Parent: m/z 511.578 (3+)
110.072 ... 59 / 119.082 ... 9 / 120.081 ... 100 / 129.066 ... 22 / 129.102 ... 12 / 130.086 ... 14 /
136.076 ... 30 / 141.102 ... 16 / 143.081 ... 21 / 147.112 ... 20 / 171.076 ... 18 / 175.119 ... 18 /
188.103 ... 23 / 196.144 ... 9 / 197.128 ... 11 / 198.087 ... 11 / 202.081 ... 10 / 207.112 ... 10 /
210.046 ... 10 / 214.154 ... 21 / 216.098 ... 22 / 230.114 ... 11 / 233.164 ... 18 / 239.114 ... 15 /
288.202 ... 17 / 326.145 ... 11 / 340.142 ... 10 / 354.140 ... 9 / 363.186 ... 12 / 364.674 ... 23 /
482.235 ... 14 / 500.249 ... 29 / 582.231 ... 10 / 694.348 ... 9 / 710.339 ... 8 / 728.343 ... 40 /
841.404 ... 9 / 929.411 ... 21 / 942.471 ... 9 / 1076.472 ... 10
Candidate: NTQIFSNPMHTDK [99%]
PTMs: none
Elemental formula: C65H101N19O22S
Matched intensity: 64%
Observed mass: 1531.712 Da
Residues the ladder does not order: N1-T2, Q3-I4, S6-N7, P8-M9, T11-D12
Marked peaks:
110.072	Imm-H
120.081	Imm-F
129.102	y1-H2O
130.086	y1-NH3
147.112	y1
188.103	a2
198.087	b2-H2O
202.081	internal SN
216.098	b2
230.114	internal TQ
239.114	internal HT
326.145	b3-H2O
354.140	internal HTD
363.186	y3
364.674	y6 2+
482.235	y4-H2O
500.249	y4
582.231	internal PMHTD
710.339	y6-H2O
728.343	y6
929.411	y8
1076.472	y9

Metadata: The study covers Caenorhabditis elegans and Homo sapiens. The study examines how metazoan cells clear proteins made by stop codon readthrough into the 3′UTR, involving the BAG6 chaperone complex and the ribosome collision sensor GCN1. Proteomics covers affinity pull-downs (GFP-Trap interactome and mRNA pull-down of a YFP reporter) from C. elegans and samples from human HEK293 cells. Digested with trypsin. Mass spectrometer: Q Exactive HF. Fragmentation method: HCD.